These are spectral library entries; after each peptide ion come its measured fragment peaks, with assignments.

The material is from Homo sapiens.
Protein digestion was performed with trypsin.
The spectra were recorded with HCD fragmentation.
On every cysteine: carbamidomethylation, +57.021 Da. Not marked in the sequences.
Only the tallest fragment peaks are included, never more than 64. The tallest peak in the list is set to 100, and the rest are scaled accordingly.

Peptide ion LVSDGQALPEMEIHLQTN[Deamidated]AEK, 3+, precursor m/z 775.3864
183.112 7
185.165 100 a2
186.087 12 int GQ
200.139 15
201.123 9
203.065 10 int SD
213.160 37 b2
227.103 11 int PE
228.134 11
256.092 8
257.124 20 int GQA
258.145 6 y2-H2O
274.104 7
276.155 6 y2
277.114 7
301.115 10 int DGQ
347.193 19 y3
369.176 11
370.135 6
372.152 9 int DGQA
376.193 7
387.186 8
388.145 11 int SDGQ
424.146 7
440.216 5
441.171 9
442.159 10
459.182 19
462.220 16 y4
487.183 11 int PEME
527.247 8
554.256 10
563.268 12 y5
572.270 18
592.267 11
600.274 6 int PEMEI
674.306 5 y6-NH3
691.332 23 y6
737.325 8 int PEMEIH
770.869 49 y13 2+
804.411 20 y7
827.418 10 y14 2+
832.450 8
850.417 7
862.933 5 y15 2+
863.425 7
918.461 10 y16-NH3 2+
933.494 19
941.467 23 y8
978.477 6
1032.548 12
1047.507 6 y19-H2O 2+
1054.561 12 y9
1056.510 6 y19 2+
1163.600 8
1166.535 5
1183.600 7 y10
1194.546 12
1275.627 6
1314.647 9 y11
1394.630 6
1522.723 6 y13-H2O
1540.733 62 y13
1543.747 7
Chance of being right: 0.99

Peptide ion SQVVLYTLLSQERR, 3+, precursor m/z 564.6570
110.072 3
120.082 4
129.103 3
136.077 13 Imm-Y
164.035 13
171.150 11 int VV-CO
175.120 35 y1
181.062 39
185.166 9 int VL-CO
198.089 5 b2-H2O
199.073 13 b2-NH3
199.146 13 int VV
199.182 11 int LL-CO
213.161 6 int VL
215.140 3 int TL
216.100 100 b2
227.177 9 int LL
237.161 3
247.110 4 int YT-H2O
249.161 6 int LY-CO
265.120 4 int YT
270.147 7
277.156 4 int LY
280.132 3
298.141 7 b3-NH3
312.229 6 int VVL
313.211 11 y2-H2O
315.169 23 b3
331.223 29 y2
340.262 3
360.194 10 int LYT-H2O
378.206 6 int LYT
459.263 4
460.259 4
473.282 3
477.276 3 int VLYT
501.245 3 int SQER
501.793 5 y8 2+
571.303 4 y4-NH3
572.357 4
583.325 11 y9 2+
615.323 5
623.317 3
639.867 21 y10 2+
658.332 18 y5-NH3
674.350 7
675.357 8 y5
689.402 32 y11 2+
694.356 3
728.412 6
730.421 4 y12-NH3 2+
738.936 49 y12 2+
771.417 14 y6-NH3
787.442 3
788.442 6 y6
794.452 6 y13-NH3 2+
884.500 7 y7-NH3
900.525 3
901.529 4 y7
942.546 3
985.553 10 y8-NH3
1105.621 3
1148.617 7 y9-NH3
1261.703 3 y10-NH3
Chance of being right: 0.99

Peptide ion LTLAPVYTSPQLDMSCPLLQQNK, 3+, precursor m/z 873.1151
183.149 11 int PL-CO
187.144 7 a2
197.128 24 b2-H2O
199.144 9
211.143 9 int PL
215.139 20 b2
226.119 21 int PQ
261.156 16 y2
263.102 8
286.175 13 int TLA
310.212 50 b3-H2O
314.171 24
328.223 14 b3
360.192 11 int PVY
371.205 6 y3-H2O
371.265 8 a4
372.188 15 y3-NH3
376.184 6
389.214 15 y3
399.261 19 b4
420.751 16 y7 2+
433.245 11
443.230 9
452.288 6 int PLLQ
454.230 27 int PQLD
461.241 16 int PVYT
475.259 6
499.263 13 y4-H2O
500.247 18 y4-NH3
500.764 6 y8 2+
517.273 26 y4
530.266 7
541.261 13
545.331 13
548.270 9 int PVYTS
595.387 10 b6
630.357 27 y5
672.307 6 int PQLDMS
700.360 8
743.445 8 y6
758.453 7 b7
772.459 11
773.360 6
805.365 8
823.471 9 y7-NH3
836.413 10 y14 2+
840.494 100 y7
859.498 6 b8
928.538 25
946.529 9 b9
983.496 8 y8-NH3
1000.523 27 y8
1001.507 29
1057.590 9
1087.557 34 y9
1171.636 6 b11
1172.617 40
1218.598 14 y10
1285.702 16
1333.622 20 y11
1399.750 7 b13
1446.704 9 y12
1547.785 11
1671.826 11 y14
Chance of being right: 0.99

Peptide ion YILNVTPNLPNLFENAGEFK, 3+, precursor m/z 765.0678
102.056 11 Imm-E
104.053 14
110.072 32
120.081 66 Imm-F
129.103 38 y1-H2O
130.087 18 y1-NH3
136.076 45 Imm-Y
147.113 37 y1
167.082 11
173.129 10 int VT-CO
175.120 20
184.108 14 int PN-CO
187.144 12
199.108 11 int TP
201.123 13 int VT
212.103 100 int PN
215.139 18
217.082 12
222.147 18
222.161 12
224.095 34
228.135 30 int LN
233.165 10
249.160 58 a2
277.155 34 b2
294.181 25 y2
313.151 12 int TPN
315.167 10 int NVT
325.187 54 int PNL
327.203 16 int LNV
426.235 11 int TPNL
459.259 10
480.246 28 y4
490.266 10
513.351 21
551.283 16 y5
560.794 18
577.154 10
586.324 10 b5-NH3
603.349 24 b5
633.312 25 y11 2+
639.371 26
639.873 27
665.327 31 y6
686.389 13 b6-H2O
687.375 11 b6-NH3
695.911 13
704.398 23 b6
794.367 53 y7
853.550 15
874.503 10
908.471 17
910.975 13
915.489 17 b8
941.436 72 y8
983.521 13
987.594 10
1011.555 13 b9-NH3
1028.580 17 b9
1054.521 27 y9
1058.624 10
1168.562 26 y10
1248.594 11 y11-NH3
1265.619 68 y11
Chance of being right: 0.99

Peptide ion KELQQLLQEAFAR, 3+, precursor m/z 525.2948
101.072 28 Imm-Q
102.055 13 Imm-E
110.072 11
120.081 100 Imm-F
129.102 54
130.066 14
130.086 25
136.076 45
143.118 16
147.113 41
159.092 16
169.134 9
171.113 18
173.129 9
175.119 44 y1
183.113 13
183.149 11
197.129 10
199.181 12
200.139 9
201.124 71
211.145 9
225.124 9
229.118 11
240.098 10
242.150 24 int LQ
244.166 22
245.131 9
246.156 19 y2
260.197 12
278.154 13
294.182 10
314.176 15 b5 2+
352.180 15 y6-H2O 2+
370.209 10 int LQQ
371.228 11 b3
376.198 9 y3-NH3
393.225 24 y3
453.294 11
464.261 56 y4
482.263 14 b4-NH3
496.834 34
499.287 19 b4
516.314 14
519.251 14
527.357 10
593.304 77 y5
610.319 18 b5-NH3
617.404 12
627.346 45 b5
632.333 14
657.306 12
704.336 32 y6-NH3
721.363 91 y6
723.403 11
740.429 39 b6
770.378 9
778.474 14
779.473 17
821.385 14
834.446 27 y7
853.516 15 b7
935.563 10
936.519 21
Chance of being right: 0.99